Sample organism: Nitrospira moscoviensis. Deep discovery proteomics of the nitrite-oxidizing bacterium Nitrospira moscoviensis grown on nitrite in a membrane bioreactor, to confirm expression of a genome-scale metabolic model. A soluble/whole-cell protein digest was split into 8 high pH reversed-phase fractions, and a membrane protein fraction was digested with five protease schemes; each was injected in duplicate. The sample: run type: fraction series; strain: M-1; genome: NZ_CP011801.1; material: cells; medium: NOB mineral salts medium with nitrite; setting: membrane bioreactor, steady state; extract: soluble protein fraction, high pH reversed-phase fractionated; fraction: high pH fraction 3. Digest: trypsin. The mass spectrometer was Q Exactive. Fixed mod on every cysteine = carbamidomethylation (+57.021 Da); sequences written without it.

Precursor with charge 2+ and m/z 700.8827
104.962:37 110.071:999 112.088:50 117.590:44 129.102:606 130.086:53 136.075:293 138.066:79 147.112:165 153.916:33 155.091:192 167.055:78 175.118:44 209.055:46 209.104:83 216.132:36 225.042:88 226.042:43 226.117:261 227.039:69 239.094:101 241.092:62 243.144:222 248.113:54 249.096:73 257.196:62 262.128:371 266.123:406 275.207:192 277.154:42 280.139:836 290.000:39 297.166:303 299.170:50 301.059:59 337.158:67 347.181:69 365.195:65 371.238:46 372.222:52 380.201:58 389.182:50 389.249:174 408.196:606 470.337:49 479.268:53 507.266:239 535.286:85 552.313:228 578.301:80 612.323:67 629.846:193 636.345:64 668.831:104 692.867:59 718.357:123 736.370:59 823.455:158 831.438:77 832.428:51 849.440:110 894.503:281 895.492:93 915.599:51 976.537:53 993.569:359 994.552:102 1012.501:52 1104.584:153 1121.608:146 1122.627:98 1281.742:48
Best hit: AAHQVAGTLYNKK
Conf.: high, 99%
Elemental formula: C62H101N19O18
Calculated monoisotopic mass: 1399.7572 Da
Precursor error: -4.5 ppm
Share of listed intensity explained: 71%
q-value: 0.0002
From protein: D-3-phosphoglycerate dehydrogenase (serA, A0A0K2GHQ9)
Identified fragments: 147.112 [y1+] | 275.207 [y2+] | 389.249 [y3+] | 552.313 [y4+] | 823.455 [y7+] | 894.503 [y8+] | 993.569 [y9+] | 629.846 [y11++] | 280.139 [b3+] | 408.196 [b4+] | 507.266 [b5+] | 578.301 [b6+] | 736.370 [b8+] | 129.102 [y1-H2O+] | 130.086 [y1-NH3+] | 257.196 [y2-H2O+] | 371.238 [y3-H2O+] | 372.222 [y3-NH3+] | 535.286 [y4-NH3+] | 976.537 [y9-NH3+] | 262.128 [b3-H2O+] | 718.357 [b8-H2O+] | 831.438 [b9-H2O+] | 832.428 [b9-NH3+] | 380.201 [a4+] | 479.268 [a5+] | 209.104 [internal AH] | 243.144 [internal NK] | 266.123 [internal HQ] | 277.154 [internal LY] | 299.170 [internal QVA] | 337.158 [internal AHQ] | 365.195 [internal HQV] | 110.071 [immonium H] | 136.075 [immonium Y]